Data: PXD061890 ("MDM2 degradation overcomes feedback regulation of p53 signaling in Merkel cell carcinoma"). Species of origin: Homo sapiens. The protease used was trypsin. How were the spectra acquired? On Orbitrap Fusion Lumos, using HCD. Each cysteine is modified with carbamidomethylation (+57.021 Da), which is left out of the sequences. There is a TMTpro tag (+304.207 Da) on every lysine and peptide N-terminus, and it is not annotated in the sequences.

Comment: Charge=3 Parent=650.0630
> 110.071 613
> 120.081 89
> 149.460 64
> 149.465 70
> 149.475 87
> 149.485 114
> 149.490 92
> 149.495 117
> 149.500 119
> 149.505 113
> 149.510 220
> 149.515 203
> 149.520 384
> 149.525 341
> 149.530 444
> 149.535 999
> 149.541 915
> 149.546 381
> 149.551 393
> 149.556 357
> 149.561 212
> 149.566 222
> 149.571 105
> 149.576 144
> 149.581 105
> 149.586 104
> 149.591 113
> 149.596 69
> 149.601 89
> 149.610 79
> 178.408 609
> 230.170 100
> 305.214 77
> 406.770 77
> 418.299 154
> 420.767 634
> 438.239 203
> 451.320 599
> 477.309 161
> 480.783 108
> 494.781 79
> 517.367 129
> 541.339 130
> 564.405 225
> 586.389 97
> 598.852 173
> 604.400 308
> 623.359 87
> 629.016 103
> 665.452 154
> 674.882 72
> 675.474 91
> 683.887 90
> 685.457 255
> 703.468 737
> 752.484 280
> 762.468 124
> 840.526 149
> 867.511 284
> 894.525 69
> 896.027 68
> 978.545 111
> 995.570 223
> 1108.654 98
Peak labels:
mz,ion
110.071,imm(H)
305.214,intact tag
418.299,b1
420.767,b5(2+)
451.320,y1
477.309,b6(2+)
517.367,b2
541.339,b7(2+)
564.405,y2
586.389,b3-18
598.852,b8(2+)
604.400,b3
623.359,y8(2+)
665.452,y3
675.474,a4
683.887,b10-18(2+)
685.457,b4-18
703.468,b4
752.484,y4
840.526,b5
867.511,y5
978.545,y6-17
995.570,y6
1108.654,y7
Peptide: IVSVHLQDSTLK [0.99]
Elemental formula: C75[13C]14H152N18[15N]4O25 | Theoretical neutral mass: 1947.1650 Da | Matched intensity: 41% | Backbone bonds with an ion: 11 of 11 | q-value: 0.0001 | Organism: Homo sapiens | Order not shown by the fragments: none